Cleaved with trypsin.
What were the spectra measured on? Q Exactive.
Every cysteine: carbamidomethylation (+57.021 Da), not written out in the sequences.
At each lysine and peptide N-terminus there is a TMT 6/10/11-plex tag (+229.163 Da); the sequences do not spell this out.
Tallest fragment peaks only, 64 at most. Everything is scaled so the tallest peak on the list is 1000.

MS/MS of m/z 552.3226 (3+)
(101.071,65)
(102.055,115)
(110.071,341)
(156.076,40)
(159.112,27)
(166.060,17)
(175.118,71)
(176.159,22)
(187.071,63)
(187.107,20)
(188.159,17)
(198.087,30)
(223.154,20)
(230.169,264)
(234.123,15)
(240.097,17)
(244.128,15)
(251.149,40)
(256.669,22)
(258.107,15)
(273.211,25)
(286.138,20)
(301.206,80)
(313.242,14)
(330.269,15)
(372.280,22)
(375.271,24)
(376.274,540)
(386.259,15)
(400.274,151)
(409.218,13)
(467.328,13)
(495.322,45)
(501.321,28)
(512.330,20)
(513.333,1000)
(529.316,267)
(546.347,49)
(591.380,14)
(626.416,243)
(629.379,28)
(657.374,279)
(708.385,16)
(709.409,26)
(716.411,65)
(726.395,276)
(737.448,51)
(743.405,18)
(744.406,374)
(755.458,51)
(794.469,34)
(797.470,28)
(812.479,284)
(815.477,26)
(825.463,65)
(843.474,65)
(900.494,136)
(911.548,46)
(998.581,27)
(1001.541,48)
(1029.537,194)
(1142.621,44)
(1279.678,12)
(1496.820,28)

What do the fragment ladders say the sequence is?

Since the precursor at m/z 552.3226 has charge 3+, its neutral mass is 1653.946 Da.

We read the y series from the C-terminus, starting from water plus a proton (19.018):
y1 376.274: +357.256 = K(+229.16)
y2 513.333: +137.059 = H
y3 626.416: +113.083 = L/I
y4 755.458: +129.042 = E
y5 812.479: +57.021 = G
y6 911.548: +99.069 = V
y7 998.581: +87.033 = S
The last y ion falls 656.37 short of MH+, which corresponds to residues left unassigned

b-ion series, N-terminus onward, starting at 1.007 (a proton):
b1 301.206: +300.199 = A with the terminal +229.16
b2 400.274: +99.068 = V
b3 529.316: +129.042 = E
b4 657.374: +128.058 = Q
b5 744.406: +87.032 = S
b6 843.474: +99.068 = V
b7 900.494: +57.020 = G
b8 1029.537: +129.043 = E
b9 1142.621: +113.084 = L/I
b10 1279.678: +137.057 = H
Mass difference, last b ion to MH+ minus H2O: 357.26 = K(+229.16)

Spectrum assigned to AVEQSVGELHK (calc. 1653.946 Da). Note that the steps do not separate L from I.

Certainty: secure
Fragment ions:
* 376.274 = y1
* 513.333 = y2
* 626.416 = y3
* 755.458 = y4
* 812.479 = y5
* 911.548 = y6
* 998.581 = y7
* 301.206 = b1
* 400.274 = b2
* 529.316 = b3
* 657.374 = b4
* 744.406 = b5
* 843.474 = b6
* 900.494 = b7
* 1029.537 = b8
* 1142.621 = b9
* 1279.678 = b10
* 495.322 = y2-H2O
* 737.448 = y4-H2O
* 794.469 = y5-H2O
* 726.395 = b5-H2O
* 825.463 = b6-H2O
* 273.211 = a1
* 372.280 = a2
* 501.321 = a3
* 629.379 = a4
* 716.411 = a5
* 815.477 = a6
* 1001.541 = a8
* 159.112 = internal SV-CO
* 187.071 = internal GE
* 187.107 = internal SV
* 223.154 = internal LH-CO
* 240.097 = internal EQ-H2O
* 244.128 = internal SVG
* 251.149 = internal LH
* 258.107 = internal EQ
* 286.138 = internal VGE
* 101.071 = Imm-Q
* 102.055 = Imm-E
* 110.071 = Imm-H
* 230.169 = tag ion